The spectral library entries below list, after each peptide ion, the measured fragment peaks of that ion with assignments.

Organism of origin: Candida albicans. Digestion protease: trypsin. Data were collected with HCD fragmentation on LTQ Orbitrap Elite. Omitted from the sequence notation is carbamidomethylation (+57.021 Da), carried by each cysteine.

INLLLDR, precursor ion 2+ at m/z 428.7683
110.072 19
115.051 19
120.082 44
129.103 31
130.087 21
136.077 27
147.114 33
157.062 23
159.093 15
159.114 100
173.130 12
175.120 71 y1
183.114 24
185.057 15
187.109 31
199.182 37
200.141 23 a2
201.125 31
202.083 60
204.135 16
211.109 15 b2-17
227.177 18
228.136 57 b2
256.146 22
270.146 39
284.141 35
296.198 21
333.194 23
341.220 12 b3
359.031 18
403.232 45 y3
474.305 13
516.317 44 y4
543.333 20
561.339 44
629.402 54 y5
632.363 16
674.423 76
726.418 14 y6-17
743.445 54 y6
Estimated probability: 0.99